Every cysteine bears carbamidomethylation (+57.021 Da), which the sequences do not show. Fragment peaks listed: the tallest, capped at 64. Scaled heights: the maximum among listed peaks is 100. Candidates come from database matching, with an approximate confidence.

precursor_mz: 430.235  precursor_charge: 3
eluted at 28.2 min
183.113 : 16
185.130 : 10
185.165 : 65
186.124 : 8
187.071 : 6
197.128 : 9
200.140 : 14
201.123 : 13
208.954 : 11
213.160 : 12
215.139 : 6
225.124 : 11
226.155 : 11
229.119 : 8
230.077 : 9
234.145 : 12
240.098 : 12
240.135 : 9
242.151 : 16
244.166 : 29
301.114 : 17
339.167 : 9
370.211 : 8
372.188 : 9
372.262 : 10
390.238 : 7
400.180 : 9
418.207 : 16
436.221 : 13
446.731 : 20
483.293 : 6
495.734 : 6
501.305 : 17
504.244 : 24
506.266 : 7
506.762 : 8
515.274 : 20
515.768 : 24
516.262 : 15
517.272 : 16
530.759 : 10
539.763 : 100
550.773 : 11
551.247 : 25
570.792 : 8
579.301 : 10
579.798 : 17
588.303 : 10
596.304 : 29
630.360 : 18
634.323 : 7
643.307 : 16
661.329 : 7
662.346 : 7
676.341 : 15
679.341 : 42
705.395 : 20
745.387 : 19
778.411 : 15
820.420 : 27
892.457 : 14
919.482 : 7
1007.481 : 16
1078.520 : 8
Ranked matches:
1. LQQVDGFEKPK (99%)
Modified residues: none
Monoisotopic mass: 1287.6823 Da
Backbone bonds with an ion: 8 of 10
Measured neutral mass: 1287.683 Da
Peaks accounted for: y2 (244.166), y7 (820.420), y9-17^2 (515.768), y6 (705.395), y9-18^2 (515.274), y5-18 (630.360), y10-17^2 (579.798), y4 (501.305), b2 (242.151), y2-18 (226.155), b2-17 (225.124), y3 (372.262), y10-18^2 (579.301), y10^2 (588.303), b3 (370.211), y8 (919.482), y4-18 (483.293)

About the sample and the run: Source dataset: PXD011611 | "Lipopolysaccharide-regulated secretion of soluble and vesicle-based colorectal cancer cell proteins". The sample was sourced from Homo sapiens. Experimental condition: health: colorectal cancer. Enzyme: trypsin. Precursors were fragmented using HCD; instrument: Q Exactive.